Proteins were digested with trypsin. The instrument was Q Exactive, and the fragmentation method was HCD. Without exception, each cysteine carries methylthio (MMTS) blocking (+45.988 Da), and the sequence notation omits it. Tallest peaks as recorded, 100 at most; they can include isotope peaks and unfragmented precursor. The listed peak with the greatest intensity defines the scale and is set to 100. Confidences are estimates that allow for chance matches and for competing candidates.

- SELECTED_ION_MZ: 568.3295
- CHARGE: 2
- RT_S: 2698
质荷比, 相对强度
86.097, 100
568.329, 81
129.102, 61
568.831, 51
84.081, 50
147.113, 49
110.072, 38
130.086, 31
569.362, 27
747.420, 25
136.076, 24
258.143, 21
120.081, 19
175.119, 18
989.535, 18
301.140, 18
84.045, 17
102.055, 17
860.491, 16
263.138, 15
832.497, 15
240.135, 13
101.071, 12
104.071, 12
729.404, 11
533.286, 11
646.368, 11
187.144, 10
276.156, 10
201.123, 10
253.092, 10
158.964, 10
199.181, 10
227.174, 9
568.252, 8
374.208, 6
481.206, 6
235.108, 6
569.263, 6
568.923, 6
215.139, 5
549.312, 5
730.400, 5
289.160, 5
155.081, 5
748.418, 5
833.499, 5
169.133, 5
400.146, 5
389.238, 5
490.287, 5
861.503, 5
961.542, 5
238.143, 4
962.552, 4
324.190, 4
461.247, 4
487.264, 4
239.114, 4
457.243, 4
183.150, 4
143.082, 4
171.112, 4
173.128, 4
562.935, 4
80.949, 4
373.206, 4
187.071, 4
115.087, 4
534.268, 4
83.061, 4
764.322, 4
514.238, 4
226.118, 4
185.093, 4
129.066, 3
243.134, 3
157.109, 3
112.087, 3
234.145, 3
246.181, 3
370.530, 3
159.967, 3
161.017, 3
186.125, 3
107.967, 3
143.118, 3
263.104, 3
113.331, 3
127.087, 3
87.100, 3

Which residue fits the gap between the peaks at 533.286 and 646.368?
Measured gap 113.082 versus residue mass 113.084: a match to leucine or isoleucine (L/I).

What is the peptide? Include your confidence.
RQTFITLEK
Confidence in the match: very strong

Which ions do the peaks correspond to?
| m/z | ion |
|---|---|
| 84.045 | Imm-E-H2O |
| 84.081 | Imm-K-NH3 |
| 86.097 | Imm-L/I |
| 87.100 | Imm-L/I isotope |
| 101.071 | Imm-Q |
| 102.055 | Imm-E |
| 112.087 | Imm-R-NH3 |
| 120.081 | Imm-F |
| 129.102 | y1-H2O |
| 130.086 | y1-NH3 |
| 147.113 | y1 |
| 258.143 | y2-H2O |
| 276.156 | y2 |
| 374.208 | b6^2 |
| 389.238 | y3 |
| 490.287 | y4 |
| 533.286 | b4 |
| 568.329 | parent^2 |
| 568.831 | parent^2 isotope |
| 646.368 | b5 |
| 729.404 | b6-H2O |
| 747.420 | b6 |
| 748.418 | b6 isotope |
| 860.491 | b7 |
| 961.542 | y8-H2O |
| 962.552 | y8-H2O isotope |
| 989.535 | b8 |